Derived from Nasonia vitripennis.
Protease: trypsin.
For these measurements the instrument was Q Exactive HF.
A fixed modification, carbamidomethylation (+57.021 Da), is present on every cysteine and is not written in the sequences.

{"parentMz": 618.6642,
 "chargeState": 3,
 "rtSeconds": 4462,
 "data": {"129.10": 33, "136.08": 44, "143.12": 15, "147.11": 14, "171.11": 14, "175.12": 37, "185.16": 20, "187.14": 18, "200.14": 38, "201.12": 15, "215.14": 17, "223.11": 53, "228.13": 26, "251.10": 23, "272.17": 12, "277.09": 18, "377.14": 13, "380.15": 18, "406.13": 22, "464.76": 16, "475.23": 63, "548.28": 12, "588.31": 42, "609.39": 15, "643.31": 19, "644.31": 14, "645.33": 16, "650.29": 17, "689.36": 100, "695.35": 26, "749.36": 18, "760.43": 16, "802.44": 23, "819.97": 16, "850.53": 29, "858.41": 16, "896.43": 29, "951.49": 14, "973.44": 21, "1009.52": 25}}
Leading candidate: M(+15.99)EEIVEGTVGALHILAR
Probability: 0.90
Formula: C80H136N22O26S
Monoisotopic mass: 1852.9717 Da
Mass error: -0.5 ppm
Explained intensity: 12%
Backbone bonds with an ion: 5 of 16
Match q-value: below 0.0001
Source protein: Armadillo segment polarity protein (100119214, A0A7M7QX19)
Location: 589-605
Species: Nasonia vitripennis
Observed mass: 1852.971 Da
Order taken from the database: M1-E2, I4-V9, G10-L12, H13-A16
Fragment ions: 175.12 (y1); 609.39 (y5); 850.53 (y8); 277.09 (b2); 406.13 (b3)